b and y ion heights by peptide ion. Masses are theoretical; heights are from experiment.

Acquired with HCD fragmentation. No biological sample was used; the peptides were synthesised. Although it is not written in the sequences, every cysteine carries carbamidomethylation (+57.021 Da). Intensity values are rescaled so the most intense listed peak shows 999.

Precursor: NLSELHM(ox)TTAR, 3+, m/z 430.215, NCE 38
175.1190 510 y1
228.1343 128 b2
246.1561 255 y2
347.2037 638 y3
366.6765 595 y6 2+
423.2185 170 y7 2+
448.2514 999 y4
595.2868 425 y5
732.3458 149 y6
845.4298 42 y7

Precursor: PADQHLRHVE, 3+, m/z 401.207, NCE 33
148.0604 659 y1
169.0972 440 b2
247.1288 420 y2
275.1244 110 b5 2+
284.1241 470 b3
384.1878 450 y3
395.7196 569 y6 2+
409.7170 549 b7 2+
412.1827 120 b4
459.7488 110 y7 2+
478.2465 380 b8 2+
517.2623 310 y8 2+
540.2889 719 y4
549.2416 140 b5
552.7809 729 y9 2+
653.3729 999 y5
662.3256 110 b6
790.4318 549 y6
818.4268 330 b7

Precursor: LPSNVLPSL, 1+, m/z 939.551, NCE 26
211.1441 20 b2
298.1761 10 b3
316.1867 100 y3
412.2191 50 b4
429.2708 110 y4
511.2875 629 b5
624.3715 999 b6
721.4243 30 b7
808.4564 50 b8
826.4669 40 y8

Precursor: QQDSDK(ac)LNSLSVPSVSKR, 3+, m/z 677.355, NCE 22
175.1190 20 y1
257.1244 110 b2
337.2032 569 y6 2+
386.7374 120 y7 2+
430.2534 200 y8 2+
486.2251 90 b8 2+
486.7955 90 y9 2+
529.7411 150 b9 2+
530.3115 160 y10 2+
574.2103 30 b5
587.3329 519 y11 2+
629.7991 40 b11 2+
643.8750 719 y12 2+
673.3992 979 y6
728.9277 460 y13 2+
772.4676 50 y7
786.4412 529 y14 2+
829.9572 500 y15 2+
857.4000 40 b7
859.4996 330 y8
887.4707 999 y16 2+
951.5000 40 y17 2+
1059.6157 30 y10

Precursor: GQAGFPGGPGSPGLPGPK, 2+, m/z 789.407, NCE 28
186.0873 60 b2
257.1244 40 b3
301.1870 10 y3
314.1459 50 b4
398.2398 180 y4
453.7558 10 y10 2+
461.2143 220 b5
482.2665 20 y11 2+
558.2671 10 b6
559.3036 679 y13 2+
615.2885 20 b7
632.8379 120 y14 2+
661.3486 20 y15 2+
665.3981 170 y7
672.3100 40 b8
696.8671 40 y16 2+
752.4301 20 y8
809.4516 20 y9
906.5043 140 y10
913.4163 30 b11
963.5258 70 y11
1020.5472 80 y12
1117.6000 999 y13
1180.5746 30 b14
1264.6685 10 y14
1321.6899 30 y15
1392.7271 20 y16

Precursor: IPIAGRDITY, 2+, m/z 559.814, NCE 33
182.0812 110 y1
211.1441 320 b2
283.1288 90 y2
324.2282 20 b3
362.2110 60 b7 2+
395.2653 20 b4
503.2718 639 y9 2+
723.4148 100 b7
724.3624 180 y6
795.3995 999 y7
836.4988 30 b8
908.4836 559 y8
937.5466 30 b9
1005.5364 360 y9

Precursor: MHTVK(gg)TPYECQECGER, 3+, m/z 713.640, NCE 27
175.1190 90 y1
269.1067 999 b2
304.1616 20 y2
356.1840 20 b5 2+
361.1830 130 y3
370.1544 200 b3
389.6610 20 y6 2+
406.7078 50 b6 2+
455.2342 60 b7 2+
469.2228 70 b4
469.6764 170 y7 2+
521.2137 310 y4
534.1977 20 y8 2+
536.7659 110 b8 2+
601.2872 130 b9 2+
615.7293 20 y9 2+
650.2562 410 y5
664.2557 639 y10 2+
711.3607 120 b5
714.7795 190 y11 2+
745.3318 40 b11 2+
778.3148 310 y6
809.8530 30 b12 2+
812.4083 250 b6
835.8485 210 y12 2+
885.3827 110 y13 2+
918.3791 30 b14 2+
935.9066 340 y14 2+
938.3455 679 y7
1004.4360 110 y15 2+
1067.3881 569 y8
1072.5244 40 b8
1201.5670 60 b9
1230.4514 140 y9
1327.5042 569 y10
1428.5519 160 y11

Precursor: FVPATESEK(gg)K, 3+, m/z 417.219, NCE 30
147.1128 160 y1
195.1290 10 y2 2+
247.1441 460 b2
303.1663 20 y4 2+
344.1969 10 b3
389.2507 529 y2
415.2340 10 b4
418.2114 40 y6 2+
453.7300 10 y7 2+
502.2564 919 y8 2+
518.2933 130 y3
605.3253 589 y4
734.3679 270 y5
835.4156 999 y6
906.4527 709 y7

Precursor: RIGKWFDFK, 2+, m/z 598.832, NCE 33
147.1128 300 y1
270.1924 20 b2
294.1812 699 y2
321.1977 20 b5 2+
327.2139 20 b3
394.7319 50 b6 2+
409.2082 90 y3
452.2454 150 b7 2+
455.3089 100 b4
525.7796 80 b8 2+
556.2766 60 y4
641.3882 80 b5
742.3559 40 y5
788.4566 110 b6
903.4835 999 b7
927.4723 20 y7
1040.5564 20 y8
1050.5520 100 b8

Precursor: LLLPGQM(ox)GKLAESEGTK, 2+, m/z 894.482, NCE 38
147.1128 290 y1
227.1754 999 b2
248.1605 160 y2
305.1819 480 y3
340.2595 40 b3
434.2245 110 y4
521.2566 380 y5
583.7897 50 y11 2+
650.2991 200 y6
676.3297 60 y13 2+
721.3363 420 y7
724.8561 270 y14 2+
834.4203 460 y8
962.5153 120 y9
1019.5367 340 y10
1166.5721 60 y11
1351.6522 40 y13
1448.7050 80 y14

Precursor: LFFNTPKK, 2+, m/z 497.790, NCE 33
147.1128 330 y1
261.1598 210 b2
275.2078 60 y2
367.7134 30 y6 2+
372.2605 470 y3
441.2476 100 y7 2+
473.3082 110 y4
587.3511 230 y5
734.4196 999 y6
881.4880 470 y7

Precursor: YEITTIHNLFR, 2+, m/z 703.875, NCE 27
175.1190 100 y1
293.1132 999 b2
322.1874 80 y2
343.6903 40 y5 2+
400.2323 30 y6 2+
406.1973 180 b3
435.2714 70 y3
450.7561 80 y7 2+
501.2800 360 y8 2+
507.2449 80 b4
549.3143 280 y4
557.8220 659 y9 2+
608.2926 50 b5
622.3433 170 y10 2+
686.3733 899 y5
721.3767 30 b6
799.4573 360 y6
858.4356 50 b7
900.5050 470 y7
972.4785 20 b8
1001.5527 769 y8
1085.5626 30 b9
1114.6367 390 y9
1232.6310 30 b10
1243.6793 40 y10

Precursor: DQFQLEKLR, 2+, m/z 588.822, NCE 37
175.1190 310 y1
244.0928 999 b2
288.2030 160 y2
329.7159 20 y5 2+
391.1612 130 b3
393.7452 30 y6 2+
416.2980 320 y3
467.2794 110 y7 2+
519.2198 20 b4
531.3087 20 y8 2+
545.3406 430 y4
632.3038 10 b5
658.4246 729 y5
786.4832 509 y6
933.5516 629 y7